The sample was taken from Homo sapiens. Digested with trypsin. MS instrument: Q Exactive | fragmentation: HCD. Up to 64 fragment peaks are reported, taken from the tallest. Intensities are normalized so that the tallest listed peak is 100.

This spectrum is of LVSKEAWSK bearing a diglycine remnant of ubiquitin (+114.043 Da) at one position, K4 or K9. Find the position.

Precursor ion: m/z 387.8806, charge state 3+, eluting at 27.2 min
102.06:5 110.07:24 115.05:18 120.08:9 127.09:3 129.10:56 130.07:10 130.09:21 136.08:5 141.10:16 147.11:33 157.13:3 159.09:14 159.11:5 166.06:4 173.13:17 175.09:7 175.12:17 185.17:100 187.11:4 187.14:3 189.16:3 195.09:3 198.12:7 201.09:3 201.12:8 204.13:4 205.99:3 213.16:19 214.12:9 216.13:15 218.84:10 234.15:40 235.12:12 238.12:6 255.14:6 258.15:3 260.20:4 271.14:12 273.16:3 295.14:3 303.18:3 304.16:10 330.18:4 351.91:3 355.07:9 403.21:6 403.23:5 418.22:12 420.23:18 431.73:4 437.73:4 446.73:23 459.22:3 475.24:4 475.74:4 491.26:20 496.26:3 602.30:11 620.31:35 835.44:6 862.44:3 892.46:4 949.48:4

The site turns out to be K4: LVSK(gg)EAWSK. K4 accounts for y1 at 147.11, y2 at 234.15 and y5 at 620.31, which K9 cannot do.

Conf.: 99%
Peak assignments: 102.06 is Imm-E, 129.10 is y1-H2O, 130.09 is y1-NH3, 147.11 is y1, 159.09 is Imm-W, 159.11 is internal-VS-CO, 185.17 is a2, 187.11 is internal-VS, 201.09 is internal-EA, 213.16 is b2, 216.13 is y2-H2O, 234.15 is y2, 330.18 is internal-SK(gg), 420.23 is y3, 431.73 is y6^2, 459.22 is internal-SK(gg)E, 475.24 is y7^2, 475.74 is y7^2 M+1, 491.26 is y4, 602.30 is y5-H2O, 620.31 is y5, 862.44 is y6, 949.48 is y7